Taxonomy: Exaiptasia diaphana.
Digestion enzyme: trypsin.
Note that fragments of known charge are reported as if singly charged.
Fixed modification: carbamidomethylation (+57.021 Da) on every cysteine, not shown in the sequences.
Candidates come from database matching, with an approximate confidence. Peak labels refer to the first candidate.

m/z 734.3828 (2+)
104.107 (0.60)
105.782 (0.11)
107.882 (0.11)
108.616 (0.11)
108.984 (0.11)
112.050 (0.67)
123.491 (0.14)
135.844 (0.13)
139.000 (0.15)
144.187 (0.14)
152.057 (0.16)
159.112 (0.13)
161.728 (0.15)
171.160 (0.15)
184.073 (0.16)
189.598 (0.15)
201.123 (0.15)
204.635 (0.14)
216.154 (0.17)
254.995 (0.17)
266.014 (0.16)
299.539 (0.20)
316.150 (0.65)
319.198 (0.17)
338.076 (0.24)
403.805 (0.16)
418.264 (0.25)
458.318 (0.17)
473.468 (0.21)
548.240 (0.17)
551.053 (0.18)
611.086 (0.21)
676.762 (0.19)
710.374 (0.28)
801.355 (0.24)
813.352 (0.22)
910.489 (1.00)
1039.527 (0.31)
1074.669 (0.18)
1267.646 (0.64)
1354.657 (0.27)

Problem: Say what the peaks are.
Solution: 319.198 [y3+], 418.264 [y4+], 710.374 [y6+], 910.489 [y8+], 1039.527 [y9+], 1267.646 [y11+], 1354.657 [y12+], 201.123 [b2+], 316.150 [b3+]

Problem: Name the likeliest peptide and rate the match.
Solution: ISDLESLYEVTAK
Probability correct: 0.99

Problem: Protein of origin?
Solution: Uncharacterized protein (A0A913WWE5), residues 457 to 469.

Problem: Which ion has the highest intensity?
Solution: The peak at m/z 910.489 comes from y8+, that is, the last 8 residues (SLYEVTAK), charge 1+.

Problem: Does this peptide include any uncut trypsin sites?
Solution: It has none.

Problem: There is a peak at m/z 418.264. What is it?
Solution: That's y4+ at m/z 418.264, in other words the last 4 residues (VTAK), charge 1+.